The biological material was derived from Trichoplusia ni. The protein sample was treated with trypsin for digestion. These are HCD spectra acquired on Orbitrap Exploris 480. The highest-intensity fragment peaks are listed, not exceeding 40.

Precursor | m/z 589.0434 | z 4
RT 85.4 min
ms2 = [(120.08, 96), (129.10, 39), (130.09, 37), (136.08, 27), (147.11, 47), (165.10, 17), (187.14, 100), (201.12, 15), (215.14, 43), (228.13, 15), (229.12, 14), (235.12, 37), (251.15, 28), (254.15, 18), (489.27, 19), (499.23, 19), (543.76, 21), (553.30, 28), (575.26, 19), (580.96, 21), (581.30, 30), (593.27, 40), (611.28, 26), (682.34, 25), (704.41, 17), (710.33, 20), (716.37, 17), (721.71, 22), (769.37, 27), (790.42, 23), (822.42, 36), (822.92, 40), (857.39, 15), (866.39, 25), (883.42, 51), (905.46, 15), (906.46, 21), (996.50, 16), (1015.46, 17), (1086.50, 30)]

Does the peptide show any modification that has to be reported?
Yes. To report: oxidation on M4.

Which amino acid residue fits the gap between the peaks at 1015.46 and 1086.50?
The gap amounts to 71.04; the matching residue is alanine (A) at residue mass 71.04.

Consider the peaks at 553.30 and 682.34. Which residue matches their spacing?
A difference of 129.04 is observed; it matches glutamate (E), residue mass 129.04.

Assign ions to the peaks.
120.08 = immonium F, 883.42 = y8, 147.11 = y1, 822.92 = y16 2+ 13C, 129.10 = y1-H2O, 235.12 = HP internal, 130.09 = y1-NH3, 822.42 = y16 2+, 1086.50 = b10, 553.30 = y5, 251.15 = b2, 769.37 = y7, 866.39 = y8-NH3, 682.34 = y6, 543.76 = b10 2+, 710.33 = b6, 499.23 = b9-H2O 2+, 1015.46 = b9, 996.50 = y9, 201.12 = y2-NH3, 857.39 = b7, 228.13 = LN internal

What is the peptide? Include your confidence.
LHPM(+15.99)SQFSAAVTALNSESTFAK
Confidence: 99%

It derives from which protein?
Citrate synthase (LOC113496076, A0A7E5VS57), residues 164 to 185.

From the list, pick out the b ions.
b2, b6, b7, b9 and b10.

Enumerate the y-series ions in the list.
y1, y5, y6, y7, y8, y9 and y16.

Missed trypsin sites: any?
No missed cleavages.